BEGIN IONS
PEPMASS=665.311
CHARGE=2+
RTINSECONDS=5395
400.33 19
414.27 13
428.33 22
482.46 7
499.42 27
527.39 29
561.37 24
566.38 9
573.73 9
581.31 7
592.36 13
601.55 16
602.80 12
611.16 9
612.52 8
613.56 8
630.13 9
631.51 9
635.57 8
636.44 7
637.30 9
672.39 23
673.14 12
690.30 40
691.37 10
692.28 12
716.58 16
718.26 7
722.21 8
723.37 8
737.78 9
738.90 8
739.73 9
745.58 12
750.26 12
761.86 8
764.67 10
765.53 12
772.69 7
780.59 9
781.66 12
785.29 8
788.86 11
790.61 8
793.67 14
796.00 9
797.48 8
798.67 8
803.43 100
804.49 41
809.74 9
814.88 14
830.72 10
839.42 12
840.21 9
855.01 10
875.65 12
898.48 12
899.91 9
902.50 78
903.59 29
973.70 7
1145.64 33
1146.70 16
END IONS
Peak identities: 561.37 is y4; 690.30 is y5 +E; 803.43 is y6 +L; 902.50 is y7 +V; 1145.64 is y9 +GW; 630.13 is y10^2 +L; 428.33 is b4; 527.39 is b5 +V; 898.48 is b8 +LEE; 414.27 is y3-H2O; 785.29 is y6-H2O; 400.33 is a4; 499.42 is a5; 612.52 is a6; 691.37 is y5 M+1; 804.49 is y6 M+1; 903.59 is y7 M+1; 1146.70 is y9 M+1
Leading candidate: ALGWVLEEEHM[Oxidation] 99%
Modified residues: oxidation on M11 | Calculated mass: 1328.6071 Da | Cleavages seen: 7 of 10 | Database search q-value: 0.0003 | Species: Haloferax volcanii

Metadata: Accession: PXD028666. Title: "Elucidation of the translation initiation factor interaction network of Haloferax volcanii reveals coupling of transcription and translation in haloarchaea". Species: Haloferax volcanii. Nickel-chelating Sepharose affinity eluates dialyzed, trypsin digested, C18 desalted; nanoLC on 50 cm C18 column, Orbitrap Velos Pro, data-dependent CID or HCD MS/MS; Proteome Discoverer SEQUEST search. Sample details: material: cytoplasmic extract, nickel affinity eluate; extract: His6-tag co-affinity isolation, tryptic digest. Enzyme used for proteolysis: trypsin. For these measurements the instrument was LTQ Orbitrap Velos and fragmentation was done by CID. Fragment masses are of low resolution, good to about 0.5 m/z.